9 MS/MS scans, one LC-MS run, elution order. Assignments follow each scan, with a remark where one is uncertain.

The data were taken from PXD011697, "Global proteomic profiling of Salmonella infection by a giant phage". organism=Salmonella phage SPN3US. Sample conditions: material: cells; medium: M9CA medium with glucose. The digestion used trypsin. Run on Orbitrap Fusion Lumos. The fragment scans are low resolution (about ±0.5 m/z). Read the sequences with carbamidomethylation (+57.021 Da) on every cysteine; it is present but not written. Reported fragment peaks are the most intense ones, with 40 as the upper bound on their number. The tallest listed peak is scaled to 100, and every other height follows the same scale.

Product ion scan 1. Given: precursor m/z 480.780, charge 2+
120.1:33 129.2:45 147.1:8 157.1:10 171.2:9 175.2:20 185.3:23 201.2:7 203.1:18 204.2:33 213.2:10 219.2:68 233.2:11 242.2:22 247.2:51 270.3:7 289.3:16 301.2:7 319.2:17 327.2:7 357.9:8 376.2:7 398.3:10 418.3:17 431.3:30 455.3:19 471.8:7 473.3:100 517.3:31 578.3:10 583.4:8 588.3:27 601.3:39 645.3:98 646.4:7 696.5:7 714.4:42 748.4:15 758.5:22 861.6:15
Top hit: no peptide assigned

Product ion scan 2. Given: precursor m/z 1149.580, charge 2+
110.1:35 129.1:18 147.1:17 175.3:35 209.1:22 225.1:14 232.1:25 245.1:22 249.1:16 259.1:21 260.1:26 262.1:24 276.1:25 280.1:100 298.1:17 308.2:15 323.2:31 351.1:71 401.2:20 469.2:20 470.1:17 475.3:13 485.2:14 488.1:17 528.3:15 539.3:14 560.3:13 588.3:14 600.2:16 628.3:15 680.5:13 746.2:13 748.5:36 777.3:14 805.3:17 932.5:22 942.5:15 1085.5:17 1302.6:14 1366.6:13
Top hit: AAHAPFISHPAAFCQALM(ox)TLK 90%
Monoisotopic mass: 2297.1449 Da
Fragment ions:
110.1 35 immonium H
129.1 18 y1-H2O
147.1 17 y1
175.3 35 ?
209.1 22 ?
225.1 14 ?
232.1 25 ?
245.1 22 ?
249.1 16 ?
259.1 21 ?
260.1 26 y2
262.1 24 b3-H2O
276.1 25 ?
280.1 100 b3
298.1 17 ?
308.2 15 ?
323.2 31 a4
351.1 71 b4
401.2 20 ?
469.2 20 ?
470.1 17 ?
475.3 13 ?
485.2 14 ?
488.1 17 ?
528.3 15 ?
539.3 14 ?
560.3 13 ?
588.3 14 ?
600.2 16 y10^2
628.3 15 ?
680.5 13 a7
746.2 13 ?
748.5 36 ?
777.3 14 b8-H2O
805.3 17 ?
932.5 22 b9
942.5 15 ?
1085.5 17 ?
1302.6 14 ?
1366.6 13 y12

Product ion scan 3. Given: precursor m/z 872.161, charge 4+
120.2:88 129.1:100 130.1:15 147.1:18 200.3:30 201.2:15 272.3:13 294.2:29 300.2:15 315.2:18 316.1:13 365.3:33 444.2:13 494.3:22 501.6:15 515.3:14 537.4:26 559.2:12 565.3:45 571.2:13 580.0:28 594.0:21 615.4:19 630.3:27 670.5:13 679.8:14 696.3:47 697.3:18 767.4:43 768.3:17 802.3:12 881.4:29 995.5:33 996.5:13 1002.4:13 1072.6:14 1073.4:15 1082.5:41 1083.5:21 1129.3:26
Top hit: (pyro)-QENVYYYITTLNENYHMPAMPAGAEEGIRK 60% / anything else 40%
Fragment ions:
120.2 88 ?
129.1 100 y1-H2O
130.1 15 ?
147.1 18 y1
200.3 30 ?
201.2 15 ?
272.3 13 ?
294.2 29 ?
300.2 15 ?
315.2 18 ?
316.1 13 ?
365.3 33 ?
444.2 13 ?
494.3 22 ?
501.6 15 ?
515.3 14 ?
537.4 26 ?
559.2 12 ?
565.3 45 ?
571.2 13 ?
580.0 28 y11^2
594.0 21 ?
615.4 19 y12^2
630.3 27 ?
670.5 13 ?
679.8 14 ?
696.3 47 ?
697.3 18 ?
767.4 43 ?
768.3 17 ?
802.3 12 y7
881.4 29 ?
995.5 33 ?
996.5 13 ?
1002.4 13 ?
1072.6 14 ?
1073.4 15 ?
1082.5 41 y28^3
1083.5 21 ?
1129.3 26 b18^2

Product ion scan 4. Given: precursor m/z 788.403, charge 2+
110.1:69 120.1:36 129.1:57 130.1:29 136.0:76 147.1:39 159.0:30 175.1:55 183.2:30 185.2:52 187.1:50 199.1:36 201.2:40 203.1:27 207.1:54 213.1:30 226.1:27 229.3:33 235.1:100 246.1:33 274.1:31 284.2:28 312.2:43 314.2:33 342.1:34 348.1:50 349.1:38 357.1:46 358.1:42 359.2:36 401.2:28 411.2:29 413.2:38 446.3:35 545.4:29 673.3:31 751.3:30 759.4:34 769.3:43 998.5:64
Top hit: none found

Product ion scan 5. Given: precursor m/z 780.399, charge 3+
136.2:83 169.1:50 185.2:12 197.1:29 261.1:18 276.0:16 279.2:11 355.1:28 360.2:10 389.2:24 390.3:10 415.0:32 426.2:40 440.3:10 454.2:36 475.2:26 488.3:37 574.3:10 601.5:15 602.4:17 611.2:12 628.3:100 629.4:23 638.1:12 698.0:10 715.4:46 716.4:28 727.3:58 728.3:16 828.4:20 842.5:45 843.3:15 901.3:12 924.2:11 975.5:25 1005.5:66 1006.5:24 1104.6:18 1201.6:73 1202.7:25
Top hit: M(ox)QLVNLLM(ox)YPVYDVPEQVR 99%
Monoisotopic mass: 2338.1701 Da
Fragment ions:
136.2 83 immonium Y
169.1 50 ?
185.2 12 ?
197.1 29 ?
261.1 18 ?
276.0 16 b2
279.2 11 ?
355.1 28 ?
360.2 10 ?
389.2 24 b3
390.3 10 ?
415.0 32 b7^2
426.2 40 ?
440.3 10 ?
454.2 36 ?
475.2 26 ?
488.3 37 b4
574.3 10 a5
601.5 15 y10^2
602.4 17 b5
611.2 12 ?
628.3 100 y5
629.4 23 y5 13C
638.1 12 ?
698.0 10 ?
715.4 46 b6
716.4 28 ?
727.3 58 y6
728.3 16 y6 13C
828.4 20 b7
842.5 45 y7
843.3 15 y7 13C
901.3 12 ?
924.2 11 ?
975.5 25 b8
1005.5 66 y8
1006.5 24 y8 13C
1104.6 18 y9
1201.6 73 y10
1202.7 25 y10 13C

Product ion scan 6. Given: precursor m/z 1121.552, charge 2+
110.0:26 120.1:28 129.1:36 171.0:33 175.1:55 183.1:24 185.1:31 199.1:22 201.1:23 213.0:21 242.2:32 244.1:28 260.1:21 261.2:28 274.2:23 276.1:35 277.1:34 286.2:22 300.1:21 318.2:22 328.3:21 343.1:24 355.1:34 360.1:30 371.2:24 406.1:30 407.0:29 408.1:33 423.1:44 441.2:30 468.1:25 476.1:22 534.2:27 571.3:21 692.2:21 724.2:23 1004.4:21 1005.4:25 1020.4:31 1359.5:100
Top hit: MEFSAGLM(ox)PLETALTQMLSR 80% / M(ox)EFSAGLMPLETALTQMLSR 10%
Fragment ions under the best match:
110.0 26 ?
120.1 28 immonium F
129.1 36 ?
171.0 33 ?
175.1 55 y1
183.1 24 ?
185.1 31 ?
199.1 22 ?
201.1 23 ?
213.0 21 ?
242.2 32 ?
244.1 28 y2-H2O or b2-NH3
260.1 21 ?
261.2 28 b2
274.2 23 ?
276.1 35 ?
277.1 34 ?
286.2 22 ?
300.1 21 ?
318.2 22 ?
328.3 21 ?
343.1 24 ?
355.1 34 ?
360.1 30 ?
371.2 24 ?
406.1 30 ?
407.0 29 ?
408.1 33 b3
423.1 44 ?
441.2 30 ?
468.1 25 ?
476.1 22 ?
534.2 27 ?
571.3 21 ?
692.2 21 ?
724.2 23 ?
1004.4 21 ?
1005.4 25 ?
1020.4 31 y9
1359.5 100 y12

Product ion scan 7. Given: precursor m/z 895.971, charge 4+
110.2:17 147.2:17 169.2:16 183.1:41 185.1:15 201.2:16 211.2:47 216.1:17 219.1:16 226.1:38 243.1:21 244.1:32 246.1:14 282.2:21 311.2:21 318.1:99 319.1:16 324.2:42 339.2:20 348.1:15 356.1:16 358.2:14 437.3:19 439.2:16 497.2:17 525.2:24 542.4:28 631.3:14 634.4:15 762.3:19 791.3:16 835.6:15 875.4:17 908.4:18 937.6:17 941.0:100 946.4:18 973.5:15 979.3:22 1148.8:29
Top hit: VTVM(ox)ASGVPAGLGEPVFDRLDADIAHALMSINAVK 90%
Monoisotopic mass: 3579.8429 Da
Fragment ions:
110.2 17 immonium H
147.2 17 y1
169.2 16 ?
183.1 41 b2-H2O
185.1 15 ?
201.2 16 b2
211.2 47 ?
216.1 17 y4^2
219.1 16 ?
226.1 38 ?
243.1 21 ?
244.1 32 ?
246.1 14 y2
282.2 21 b3-H2O
311.2 21 ?
318.1 99 ?
319.1 16 ?
324.2 42 ?
339.2 20 ?
348.1 15 ?
356.1 16 ?
358.2 14 ?
437.3 19 ?
439.2 16 ?
497.2 17 ?
525.2 24 ?
542.4 28 y10^2
631.3 14 y6
634.4 15 ?
762.3 19 y7
791.3 16 ?
835.6 15 ?
875.4 17 y8
908.4 18 y26^3
937.6 17 ?
941.0 100 y27^3
946.4 18 y9
973.5 15 ?
979.3 22 ?
1148.8 29 y21^2 or b23-H2O^2

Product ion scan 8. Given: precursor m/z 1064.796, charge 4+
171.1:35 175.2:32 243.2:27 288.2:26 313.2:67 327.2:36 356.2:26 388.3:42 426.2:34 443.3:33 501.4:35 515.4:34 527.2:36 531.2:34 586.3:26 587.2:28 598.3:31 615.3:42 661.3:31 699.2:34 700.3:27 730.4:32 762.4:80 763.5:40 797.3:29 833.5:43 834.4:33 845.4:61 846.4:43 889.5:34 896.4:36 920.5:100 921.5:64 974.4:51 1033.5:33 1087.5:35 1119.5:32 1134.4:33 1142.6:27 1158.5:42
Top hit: QSNLCLEIALPTKPLNDVNDENGEIALCTLSAFNLGAIK 90%
Monoisotopic mass: 4255.1505 Da
Fragment ions:
171.1 35 ?
175.2 32 ?
243.2 27 y2-NH3
288.2 26 ?
313.2 67 y3-H2O
327.2 36 ?
356.2 26 ?
388.3 42 y4
426.2 34 b4-NH3
443.3 33 b4
501.4 35 y5
515.4 34 ?
527.2 36 ?
531.2 34 ?
586.3 26 b5-NH3
587.2 28 ?
598.3 31 ?
615.3 42 y6
661.3 31 ?
699.2 34 b6-NH3
700.3 27 ?
730.4 32 ?
762.4 80 y7
763.5 40 y7 13C
797.3 29 ?
833.5 43 y8
834.4 33 ?
845.4 61 b7
846.4 43 b7 13C
889.5 34 y17^2
896.4 36 ?
920.5 100 y9
921.5 64 y9 13C
974.4 51 ?
1033.5 33 y10
1087.5 35 ?
1119.5 32 ?
1134.4 33 ?
1142.6 27 b10
1158.5 42 ?

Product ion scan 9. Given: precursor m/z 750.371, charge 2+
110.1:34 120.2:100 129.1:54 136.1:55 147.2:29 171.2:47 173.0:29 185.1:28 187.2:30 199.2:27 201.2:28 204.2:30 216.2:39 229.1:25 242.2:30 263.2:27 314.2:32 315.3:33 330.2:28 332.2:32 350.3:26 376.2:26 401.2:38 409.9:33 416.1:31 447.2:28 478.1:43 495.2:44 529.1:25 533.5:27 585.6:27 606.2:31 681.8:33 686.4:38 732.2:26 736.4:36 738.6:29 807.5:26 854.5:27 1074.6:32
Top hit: KWTCADLLSSYR 50% / anything else 50%
Fragment ions:
110.1 34 ?
120.2 100 ?
129.1 54 ?
136.1 55 immonium Y
147.2 29 ?
171.2 47 ?
173.0 29 ?
185.1 28 ?
187.2 30 ?
199.2 27 ?
201.2 28 ?
204.2 30 ?
216.2 39 ?
229.1 25 ?
242.2 30 ?
263.2 27 ?
314.2 32 ?
315.3 33 b2
330.2 28 ?
332.2 32 ?
350.3 26 ?
376.2 26 ?
401.2 38 ?
409.9 33 ?
416.1 31 b3
447.2 28 ?
478.1 43 ?
495.2 44 ?
529.1 25 ?
533.5 27 ?
585.6 27 ?
606.2 31 ?
681.8 33 ?
686.4 38 y11^2
732.2 26 ?
736.4 36 ?
738.6 29 y6
807.5 26 ?
854.5 27 ?
1074.6 32 ?